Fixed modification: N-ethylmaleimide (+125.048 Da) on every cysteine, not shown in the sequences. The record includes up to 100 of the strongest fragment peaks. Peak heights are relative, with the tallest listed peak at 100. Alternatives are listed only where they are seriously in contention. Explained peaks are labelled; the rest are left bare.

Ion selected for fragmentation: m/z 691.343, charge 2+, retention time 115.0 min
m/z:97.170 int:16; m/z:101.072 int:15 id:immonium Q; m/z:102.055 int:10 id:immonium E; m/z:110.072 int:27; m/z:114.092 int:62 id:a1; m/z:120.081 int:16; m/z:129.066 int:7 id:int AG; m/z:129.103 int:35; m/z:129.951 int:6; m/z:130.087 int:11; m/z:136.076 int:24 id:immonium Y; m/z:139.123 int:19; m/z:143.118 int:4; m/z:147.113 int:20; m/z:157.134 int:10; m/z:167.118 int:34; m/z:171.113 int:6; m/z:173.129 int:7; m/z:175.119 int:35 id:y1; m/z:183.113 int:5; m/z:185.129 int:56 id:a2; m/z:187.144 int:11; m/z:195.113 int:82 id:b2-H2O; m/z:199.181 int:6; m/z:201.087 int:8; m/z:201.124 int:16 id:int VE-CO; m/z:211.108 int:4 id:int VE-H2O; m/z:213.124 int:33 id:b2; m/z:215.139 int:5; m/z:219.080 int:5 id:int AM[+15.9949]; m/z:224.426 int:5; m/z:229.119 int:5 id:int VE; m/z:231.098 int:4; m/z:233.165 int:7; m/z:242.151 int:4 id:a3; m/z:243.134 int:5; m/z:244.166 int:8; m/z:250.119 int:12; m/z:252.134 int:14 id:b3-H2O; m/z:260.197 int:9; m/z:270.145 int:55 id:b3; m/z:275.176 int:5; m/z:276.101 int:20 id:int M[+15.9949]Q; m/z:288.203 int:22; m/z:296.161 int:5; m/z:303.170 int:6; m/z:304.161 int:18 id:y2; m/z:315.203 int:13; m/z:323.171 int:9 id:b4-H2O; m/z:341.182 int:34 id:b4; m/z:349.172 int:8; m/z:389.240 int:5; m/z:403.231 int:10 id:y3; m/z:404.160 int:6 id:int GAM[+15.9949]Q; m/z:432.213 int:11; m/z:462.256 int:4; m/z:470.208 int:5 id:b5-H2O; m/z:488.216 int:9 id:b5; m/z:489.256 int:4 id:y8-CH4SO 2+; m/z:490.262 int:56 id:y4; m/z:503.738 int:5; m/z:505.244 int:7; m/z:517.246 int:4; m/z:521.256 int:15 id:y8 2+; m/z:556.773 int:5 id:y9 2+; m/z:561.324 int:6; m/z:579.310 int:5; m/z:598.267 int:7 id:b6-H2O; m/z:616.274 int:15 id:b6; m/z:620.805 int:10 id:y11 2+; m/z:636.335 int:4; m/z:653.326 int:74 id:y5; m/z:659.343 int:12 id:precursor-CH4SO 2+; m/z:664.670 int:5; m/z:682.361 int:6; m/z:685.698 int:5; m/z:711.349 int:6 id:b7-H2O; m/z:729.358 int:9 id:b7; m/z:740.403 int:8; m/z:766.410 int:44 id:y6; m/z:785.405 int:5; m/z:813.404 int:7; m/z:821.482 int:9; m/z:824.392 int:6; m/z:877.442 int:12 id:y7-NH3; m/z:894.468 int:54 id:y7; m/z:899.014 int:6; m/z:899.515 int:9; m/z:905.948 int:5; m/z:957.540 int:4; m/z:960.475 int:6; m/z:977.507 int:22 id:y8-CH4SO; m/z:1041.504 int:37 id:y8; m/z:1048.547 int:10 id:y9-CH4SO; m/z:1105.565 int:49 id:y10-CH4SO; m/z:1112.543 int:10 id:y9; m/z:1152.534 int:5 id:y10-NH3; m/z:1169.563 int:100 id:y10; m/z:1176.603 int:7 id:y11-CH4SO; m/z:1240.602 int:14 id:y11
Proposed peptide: [+42.0106]-VAGAM[+15.9949]QLYSVER
Chance of being right: 0.55
Alternatives: none close
Observed mass: 1380.671 Da

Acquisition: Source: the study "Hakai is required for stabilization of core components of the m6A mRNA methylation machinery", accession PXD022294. The sample under study is from Drosophila melanogaster. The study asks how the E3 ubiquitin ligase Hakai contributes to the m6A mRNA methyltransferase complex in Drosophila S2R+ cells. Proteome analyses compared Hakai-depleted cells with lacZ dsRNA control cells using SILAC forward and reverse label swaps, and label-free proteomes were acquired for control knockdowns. Sample details: strain: S2R+; material: cells; genotype: control knockdown (lacZ dsRNA). Proteins were digested with trypsin. For these measurements the instrument was Q Exactive Plus and fragmentation was done by HCD.